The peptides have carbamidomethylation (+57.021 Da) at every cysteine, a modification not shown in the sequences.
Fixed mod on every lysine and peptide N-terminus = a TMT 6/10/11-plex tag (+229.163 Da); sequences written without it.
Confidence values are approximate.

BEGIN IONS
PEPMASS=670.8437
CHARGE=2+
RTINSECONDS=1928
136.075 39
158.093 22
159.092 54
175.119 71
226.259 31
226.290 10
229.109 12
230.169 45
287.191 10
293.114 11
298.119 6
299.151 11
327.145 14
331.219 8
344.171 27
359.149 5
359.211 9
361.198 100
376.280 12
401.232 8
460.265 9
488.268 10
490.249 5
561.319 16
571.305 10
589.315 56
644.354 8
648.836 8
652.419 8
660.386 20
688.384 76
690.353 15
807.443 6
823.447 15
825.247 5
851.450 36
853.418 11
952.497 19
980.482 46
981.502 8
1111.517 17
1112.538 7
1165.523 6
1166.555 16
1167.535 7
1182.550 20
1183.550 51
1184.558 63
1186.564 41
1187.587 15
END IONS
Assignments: 361.198 [y2], 688.384 [b5], 175.119 [y1], 589.315 [b4], 159.092 [W immonium], 980.482 [b7], 230.169 [cleaved tag], 136.075 [Y immonium], 851.450 [b6], 344.171 [y2-17], 158.093 [y1-17], 660.386 [a5], 952.497 [a7], 1166.555 [b8], 561.319 [a4], 823.447 [a6], 853.418 [y6], 293.114 [internal-YE], 571.305 [b4-18], 488.268 [b3], 287.191 [b1], 460.265 [a3], 401.232 [b2], 490.249 [y3]
Putative peptide: GNSTVYEWR
Estimated confidence: 99%
Precursor error: +0.4 ppm
Share of listed intensity explained: 64%
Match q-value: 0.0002
Organism: Homo sapiens
Neutral mass: 1339.673 Da
Stretches of unproven order: none

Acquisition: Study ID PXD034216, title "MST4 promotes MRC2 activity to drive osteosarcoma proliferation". Sampled organism(s): Homo sapiens. The sample: strain: SaOS-2; material: osteosarcoma cells; tmt mix: MST4 overexpression and empty vector control, three replicates each. The proteins had been digested by trypsin. These are HCD spectra acquired on Orbitrap Fusion.